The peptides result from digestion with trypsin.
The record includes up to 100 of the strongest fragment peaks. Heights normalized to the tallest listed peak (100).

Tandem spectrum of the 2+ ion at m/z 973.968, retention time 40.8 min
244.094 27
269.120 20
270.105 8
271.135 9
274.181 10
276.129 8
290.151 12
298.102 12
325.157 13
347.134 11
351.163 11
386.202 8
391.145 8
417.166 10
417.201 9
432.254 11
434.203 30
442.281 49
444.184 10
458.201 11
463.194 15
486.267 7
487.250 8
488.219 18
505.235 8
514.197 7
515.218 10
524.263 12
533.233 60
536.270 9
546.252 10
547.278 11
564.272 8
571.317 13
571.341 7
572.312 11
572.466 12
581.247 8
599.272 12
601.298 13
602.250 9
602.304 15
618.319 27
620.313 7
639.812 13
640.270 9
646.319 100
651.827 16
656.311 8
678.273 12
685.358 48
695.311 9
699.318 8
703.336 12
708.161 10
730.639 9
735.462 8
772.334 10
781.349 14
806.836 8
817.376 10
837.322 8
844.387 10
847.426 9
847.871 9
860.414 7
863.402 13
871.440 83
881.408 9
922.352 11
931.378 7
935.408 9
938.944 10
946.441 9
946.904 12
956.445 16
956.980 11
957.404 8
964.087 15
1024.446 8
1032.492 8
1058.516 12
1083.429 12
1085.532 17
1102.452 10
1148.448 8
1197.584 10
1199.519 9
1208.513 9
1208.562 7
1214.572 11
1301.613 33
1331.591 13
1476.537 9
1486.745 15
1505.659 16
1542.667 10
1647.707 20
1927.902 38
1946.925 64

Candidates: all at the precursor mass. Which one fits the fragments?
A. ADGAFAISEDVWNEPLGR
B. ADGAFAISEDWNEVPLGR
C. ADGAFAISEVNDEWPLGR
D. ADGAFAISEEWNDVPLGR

A - ADGAFAISEDVWNEPLGR. Matches among the b and y ions: 11 for A, 8 for B, 8 for C and 8 for D.

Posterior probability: 99%
Ions assigned: 442.28 y4; 571.32 y5; 685.36 y6; 871.44 y7; 1085.53 y9; 1214.57 y10; 1301.61 y11; 244.09 b3; 533.23 b6; 646.32 b7; 1505.66 b14; 599.27 y10-NH3^2; 444.18 b5-H2O; 515.22 b6-H2O; 844.39 b9-H2O; 618.32 a7; 1946.93 precursor; 290.15 internal-AFA